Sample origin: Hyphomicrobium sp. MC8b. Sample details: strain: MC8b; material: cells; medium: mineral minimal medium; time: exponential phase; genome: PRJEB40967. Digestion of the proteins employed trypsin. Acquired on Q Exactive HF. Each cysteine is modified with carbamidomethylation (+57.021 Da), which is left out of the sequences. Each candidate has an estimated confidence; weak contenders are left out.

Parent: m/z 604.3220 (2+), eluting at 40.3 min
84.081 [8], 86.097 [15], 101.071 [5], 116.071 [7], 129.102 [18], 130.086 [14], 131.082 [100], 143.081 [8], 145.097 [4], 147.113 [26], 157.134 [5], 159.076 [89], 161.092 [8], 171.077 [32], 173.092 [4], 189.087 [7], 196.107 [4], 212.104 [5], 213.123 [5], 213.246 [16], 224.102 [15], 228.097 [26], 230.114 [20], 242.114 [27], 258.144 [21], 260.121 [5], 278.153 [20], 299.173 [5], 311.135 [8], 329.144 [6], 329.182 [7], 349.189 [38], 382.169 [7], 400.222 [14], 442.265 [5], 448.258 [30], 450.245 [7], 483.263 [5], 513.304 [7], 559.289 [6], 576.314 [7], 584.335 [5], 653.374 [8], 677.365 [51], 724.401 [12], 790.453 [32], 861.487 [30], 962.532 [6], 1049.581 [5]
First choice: SASTALTQVAMK (confidence 99%)
PTMs: none; Share of listed intensity explained: 78%; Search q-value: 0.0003; Protein: Chaperone protein DnaK (dnaK, A0A1I7NT71); Measured neutral mass: 1206.629 Da
Identified fragments: 84.081 -> imm K-NH3, 86.097 -> imm L/I, 101.071 -> imm Q, 129.102 -> y(1)-H2O, 130.086 -> y(1)-NH3, 131.082 -> a(2), 145.097 -> int(TA-CO), 147.113 -> y(1), 159.076 -> b(2), 161.092 -> int(ST-CO), 171.077 -> int(ST-H2O), 173.092 -> int(TA), 189.087 -> int(ST), 212.104 -> int(TQ-H2O), 228.097 -> b(3)-H2O, 230.114 -> int(TQ), 278.153 -> y(2), 299.173 -> int(QVA), 329.144 -> b(4)-H2O, 329.182 -> int(TQV), 349.189 -> y(3), 400.222 -> int(TQVA), 442.265 -> int(LTQV), 448.258 -> y(4), 559.289 -> y(5)-NH3, 576.314 -> y(5), 677.365 -> y(6), 790.453 -> y(7), 861.487 -> y(8), 962.532 -> y(9)